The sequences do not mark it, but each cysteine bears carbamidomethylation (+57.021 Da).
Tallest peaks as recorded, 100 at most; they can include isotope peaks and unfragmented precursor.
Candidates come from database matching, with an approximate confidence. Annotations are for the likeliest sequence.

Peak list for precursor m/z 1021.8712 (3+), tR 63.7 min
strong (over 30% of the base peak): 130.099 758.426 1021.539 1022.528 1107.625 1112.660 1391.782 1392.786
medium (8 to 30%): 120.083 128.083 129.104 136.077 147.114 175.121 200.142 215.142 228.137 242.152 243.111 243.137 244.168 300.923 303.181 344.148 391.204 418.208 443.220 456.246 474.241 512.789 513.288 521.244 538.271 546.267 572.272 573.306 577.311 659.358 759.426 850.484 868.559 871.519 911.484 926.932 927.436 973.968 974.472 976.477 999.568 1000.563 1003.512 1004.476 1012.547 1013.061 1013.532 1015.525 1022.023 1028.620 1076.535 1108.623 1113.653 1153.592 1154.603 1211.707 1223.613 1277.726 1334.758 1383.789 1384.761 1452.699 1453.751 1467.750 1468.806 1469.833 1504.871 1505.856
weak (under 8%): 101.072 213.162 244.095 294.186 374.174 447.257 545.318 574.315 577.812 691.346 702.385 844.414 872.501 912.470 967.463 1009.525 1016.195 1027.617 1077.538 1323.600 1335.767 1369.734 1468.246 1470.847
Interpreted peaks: 175.12 -> y1 +R, 303.18 -> y3 +GA, 418.21 -> y4 +N[+0.9840], 546.27 -> y5 +Q, 659.36 -> y6 +L, 758.43 -> y7 +V, 871.52 -> y8 +I, 999.57 -> y9 +Q, 1112.66 -> y10 +L, 1211.71 -> y11 +V, 1467.75 -> y27++, 344.15 -> b3 +EDV, 443.22 -> b4 +V, 572.27 -> b5 +E, 1323.60 -> b12, 926.93 -> b17++, 976.48 -> b18++ +V, 1153.59 -> b21++ +LQI, 967.46 -> b18-H2O++, 1016.20 -> p-NH3+++, 228.14 -> int(GGI), 244.10 -> int(N[+0.9840]GA), 101.07 -> Q immonium, 759.43 -> y7 iso1, 927.44 -> b17++ iso1, 1000.56 -> y9 iso1, 1468.25 -> y27++ iso1
Candidate peptides: {"EDVVEINCHGGITSVNQVLQIVLQN[+0.9840]GAR": "moderate", "EDVVEINCHGGITSVNQVLQLVLQN[+0.9840]GAR": "very weak"}
Observed mass: 3062.592 Da

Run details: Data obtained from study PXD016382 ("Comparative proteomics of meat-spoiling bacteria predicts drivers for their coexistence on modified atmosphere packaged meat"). Recorded for this sample: material: bacterial cells; medium: meat simulation medium; time: exponential growth phase. Enzymatic digestion was performed using trypsin. The fragmentation method was HCD, and the measurements were made on Q Exactive HF-X.